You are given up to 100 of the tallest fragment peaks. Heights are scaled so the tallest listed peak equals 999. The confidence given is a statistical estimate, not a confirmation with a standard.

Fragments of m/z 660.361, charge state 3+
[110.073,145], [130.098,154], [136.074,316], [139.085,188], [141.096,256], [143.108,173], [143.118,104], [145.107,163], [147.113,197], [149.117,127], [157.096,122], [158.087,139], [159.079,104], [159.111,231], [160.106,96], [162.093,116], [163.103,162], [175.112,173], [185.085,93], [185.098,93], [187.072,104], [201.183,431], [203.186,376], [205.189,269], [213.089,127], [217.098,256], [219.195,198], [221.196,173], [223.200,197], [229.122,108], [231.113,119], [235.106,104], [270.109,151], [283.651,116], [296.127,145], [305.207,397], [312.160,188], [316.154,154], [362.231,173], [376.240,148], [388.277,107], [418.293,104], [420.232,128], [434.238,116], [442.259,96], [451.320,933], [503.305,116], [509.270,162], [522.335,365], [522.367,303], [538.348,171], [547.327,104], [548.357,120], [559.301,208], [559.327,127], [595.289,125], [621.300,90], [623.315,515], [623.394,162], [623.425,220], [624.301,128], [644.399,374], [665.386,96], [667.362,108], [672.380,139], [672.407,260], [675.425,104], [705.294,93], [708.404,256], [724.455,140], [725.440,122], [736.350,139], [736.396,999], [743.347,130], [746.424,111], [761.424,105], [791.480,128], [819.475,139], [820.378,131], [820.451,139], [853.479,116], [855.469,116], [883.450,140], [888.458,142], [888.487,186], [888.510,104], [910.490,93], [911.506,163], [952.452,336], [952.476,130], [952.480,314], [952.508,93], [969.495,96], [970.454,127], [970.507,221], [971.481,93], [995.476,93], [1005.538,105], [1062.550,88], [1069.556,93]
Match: (+304.21)-GM(+15.99)GGLFSVGETTAK(+304.21) [0.99]
Elemental formula: C72[13C]14H143N21[15N]2O27S | Matched intensity: 24% | Backbone bonds with an ion: 11 of 13 | Taxon: Felis catus
Marked peaks: 451.320 -> y1 | 623.394 -> y3 | 724.455 -> y4 | 853.479 -> y5 | 362.231 -> b1 | 509.270 -> b2 | 623.315 -> b4 | 736.396 -> b5 | 883.450 -> b6 | 970.507 -> b7 | 1069.556 -> b8 | 952.480 -> b7-H2O | 708.404 -> a5 | 855.469 -> a6

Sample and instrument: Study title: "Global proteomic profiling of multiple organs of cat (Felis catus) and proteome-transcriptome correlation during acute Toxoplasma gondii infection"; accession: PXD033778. Species sampled: Felis catus. Cats were orally infected with Toxoplasma gondii PRU cysts or given PBS, and six organs were harvested on day 7 post-infection. iTRAQ 8-plex proteomics compared infected and control cats in each organ. Sample conditions: time: 7 days post-infection. Digest: trypsin. Data acquired on TripleTOF 5600.